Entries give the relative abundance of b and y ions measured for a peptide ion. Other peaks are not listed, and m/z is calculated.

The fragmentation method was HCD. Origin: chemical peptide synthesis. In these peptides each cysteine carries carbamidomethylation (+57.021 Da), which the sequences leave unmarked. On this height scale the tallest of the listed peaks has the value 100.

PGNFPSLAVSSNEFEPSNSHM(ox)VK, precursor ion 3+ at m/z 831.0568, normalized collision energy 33
[147.113, 23] = y1, [155.081, 12] = b2, [246.181, 7] = y2, [269.124, 42] = b3, [366.179, 12] = y6++,
[393.217, 11] = y3, [409.695, 3] = y7++, [416.193, 27] = b4, [458.221, 42] = y8++, [513.246, 3] = b5,
[530.276, 8] = y4, [596.277, 2] = y10++, [600.278, 6] = b6, [617.308, 9] = y5, [713.362, 16] = b7,
[731.350, 7] = y6, [784.399, 27] = b8, [818.383, 16] = y7, [883.467, 28] = b9, [915.435, 100] = y8,
[970.499, 6] = b10, [1038.489, 9] = y19++, [1044.478, 16] = y9, [1171.574, 6] = b12, [1191.546, 21] = y10,
[1300.617, 19] = b13, [1320.589, 3] = y11, [1521.664, 2] = y13, [1608.696, 6] = y14, [1707.764, 2] = y15

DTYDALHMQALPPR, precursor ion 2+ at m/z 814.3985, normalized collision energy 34
[175.119, 45] = y1, [217.082, 16] = b2, [272.172, 12] = y2, [369.224, 100] = y3, [380.145, 7] = b3,
[475.255, 26] = y8++, [482.309, 13] = y4, [495.172, 19] = b4, [531.797, 3] = y9++, [553.346, 21] = y5,
[566.209, 26] = b5, [567.316, 5] = y10++, [624.830, 4] = y11++, [679.293, 7] = b6, [681.404, 40] = y6,
[706.361, 7] = y12++, [756.885, 14] = y13++, [812.445, 72] = y7, [816.352, 21] = b7, [947.393, 10] = b8,
[949.504, 98] = y8, [1062.588, 32] = y9, [1075.451, 11] = b9, [1133.625, 17] = y10, [1146.488, 19] = b10,
[1248.652, 20] = y11, [1259.573, 10] = b11, [1411.715, 6] = y12

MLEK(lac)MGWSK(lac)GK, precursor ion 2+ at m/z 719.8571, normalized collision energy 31
[147.113, 72] = y1, [204.134, 33] = y2, [245.132, 61] = b2, [374.174, 18] = b3, [404.250, 21] = y3,
[433.215, 8] = y7++, [491.282, 47] = y4, [574.291, 12] = b4, [677.362, 58] = y5, [734.383, 100] = y6,
[865.424, 44] = y7, [1065.540, 29] = y8, [1194.582, 17] = y9, [1307.666, 3] = y10